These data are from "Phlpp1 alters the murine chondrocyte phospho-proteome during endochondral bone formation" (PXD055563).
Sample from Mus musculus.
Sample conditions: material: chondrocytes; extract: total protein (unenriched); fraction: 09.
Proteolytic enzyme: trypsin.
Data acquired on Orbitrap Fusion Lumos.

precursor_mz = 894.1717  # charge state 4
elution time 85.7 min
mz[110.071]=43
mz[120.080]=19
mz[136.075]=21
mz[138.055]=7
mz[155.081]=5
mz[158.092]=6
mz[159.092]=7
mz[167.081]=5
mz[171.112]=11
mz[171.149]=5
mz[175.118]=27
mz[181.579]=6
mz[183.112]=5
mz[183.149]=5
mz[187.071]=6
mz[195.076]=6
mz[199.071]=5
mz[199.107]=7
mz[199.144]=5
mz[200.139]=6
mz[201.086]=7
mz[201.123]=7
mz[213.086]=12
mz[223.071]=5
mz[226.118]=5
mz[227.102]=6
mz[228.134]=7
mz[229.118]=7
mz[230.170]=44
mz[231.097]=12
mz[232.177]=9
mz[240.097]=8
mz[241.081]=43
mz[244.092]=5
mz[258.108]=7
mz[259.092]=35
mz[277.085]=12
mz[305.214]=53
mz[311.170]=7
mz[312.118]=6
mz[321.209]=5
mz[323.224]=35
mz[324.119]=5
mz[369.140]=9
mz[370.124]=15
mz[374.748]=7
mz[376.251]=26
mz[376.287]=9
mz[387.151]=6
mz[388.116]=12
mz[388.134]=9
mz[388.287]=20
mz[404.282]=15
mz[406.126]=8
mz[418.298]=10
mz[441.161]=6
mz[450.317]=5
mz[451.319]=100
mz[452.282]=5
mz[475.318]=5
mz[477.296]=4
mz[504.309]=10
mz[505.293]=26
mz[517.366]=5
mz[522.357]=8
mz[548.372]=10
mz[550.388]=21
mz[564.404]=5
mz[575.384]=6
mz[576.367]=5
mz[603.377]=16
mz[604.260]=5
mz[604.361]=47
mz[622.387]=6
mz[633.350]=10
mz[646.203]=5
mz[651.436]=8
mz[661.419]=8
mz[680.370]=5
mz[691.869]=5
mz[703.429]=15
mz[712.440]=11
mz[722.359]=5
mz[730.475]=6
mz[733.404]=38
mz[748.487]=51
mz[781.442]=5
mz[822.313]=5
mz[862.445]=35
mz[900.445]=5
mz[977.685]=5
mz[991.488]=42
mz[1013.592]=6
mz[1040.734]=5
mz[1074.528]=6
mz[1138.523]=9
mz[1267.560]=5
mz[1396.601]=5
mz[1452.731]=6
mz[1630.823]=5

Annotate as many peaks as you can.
{"451.319": "y1+ +K(+304.21)", "550.388": "y2+ +V", "651.436": "y3+ +T", "748.487": "y4+ +P", "374.748": "y4++", "376.251": "b1+ +(+304.21)-A", "505.293": "b2+ +E", "604.361": "b3+ +V", "733.404": "b4+ +E", "862.445": "b5+ +E", "991.488": "b6+ +E", "1138.523": "b7+ +M(+15.99)", "1267.560": "b8+ +E", "1396.601": "b9+ +E", "730.475": "y4-H2O+", "1074.528": "b7-CH4SO+", "477.296": "a2+", "576.367": "a3+", "369.140": "int. EEQ-H2O", "370.124": "int. EEE-H2O", "387.151": "int. EEQ", "388.116": "int. EEM(+15.99)-H2O", "388.134": "int. EEE", "406.126": "int. EEM(+15.99)", "305.214": "tag ion"}

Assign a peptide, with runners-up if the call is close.
* (+304.21)-AEVEEEM(+15.99)EEEEAEEEQVVEEEPTVK(+304.21) - very strong, 99%

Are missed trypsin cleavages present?
Missed cleavages: none.

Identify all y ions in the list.
y1, y2, y3 and y4.

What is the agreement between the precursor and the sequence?
Since the calculated m/z is 894.1719, the error works out to -0.2 ppm.

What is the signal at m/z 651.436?
Peak m/z 651.436 -> y3+: the last 3 residues (TVK), charge 1+.